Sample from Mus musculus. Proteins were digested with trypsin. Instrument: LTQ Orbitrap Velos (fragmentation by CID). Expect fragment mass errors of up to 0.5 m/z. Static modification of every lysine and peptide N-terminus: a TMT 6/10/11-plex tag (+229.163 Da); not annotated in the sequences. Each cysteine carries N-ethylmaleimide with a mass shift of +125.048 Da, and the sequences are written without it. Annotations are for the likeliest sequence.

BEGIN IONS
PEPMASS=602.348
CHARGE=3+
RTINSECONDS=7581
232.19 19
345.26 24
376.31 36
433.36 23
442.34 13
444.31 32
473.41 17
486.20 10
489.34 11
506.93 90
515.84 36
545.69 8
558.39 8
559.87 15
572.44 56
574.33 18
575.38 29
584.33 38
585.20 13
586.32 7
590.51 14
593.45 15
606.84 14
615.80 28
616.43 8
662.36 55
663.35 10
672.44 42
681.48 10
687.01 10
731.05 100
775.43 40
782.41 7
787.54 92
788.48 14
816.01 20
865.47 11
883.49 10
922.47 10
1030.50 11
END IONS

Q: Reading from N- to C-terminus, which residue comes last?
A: R, that is, arginine.

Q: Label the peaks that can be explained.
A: 232.19 [y2 +GR], 345.26 [y3 +I], 444.31 [y4 +V], 575.38 [y5 +M], 662.36 [y6 +S], 775.43 [y7 +I], 922.47 [y8 +F], 782.41 [b5], 883.49 [b6 +T], 442.34 [b6^2], 1030.50 [b7 +F], 515.84 [b7^2], 572.44 [b8^2 +I], 615.80 [b9^2 +S], 731.05 [b11^2 +MV], 787.54 [b12^2 +I], 816.01 [b13^2 +G], 558.39 [y5-17], 865.47 [b6-18], 506.93 [b7-18^2], 606.84 [b9-18^2], 672.44 [b10-18^2], 681.48 [b10^2 or y12-18^2], 663.35 [y6 isotope]

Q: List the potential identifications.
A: VPINETFISMVIGR (very strong)

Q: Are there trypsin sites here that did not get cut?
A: None present.

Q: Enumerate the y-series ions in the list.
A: y2, y3, y4, y5, y6, y7 and y8.

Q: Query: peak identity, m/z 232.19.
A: m/z 232.19 is labelled y2, which refers to the last 2 residues (GR), charge 1+.

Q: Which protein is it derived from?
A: WASH complex subunit 5 (Washc5, Q8C2E7), residues 215 to 228.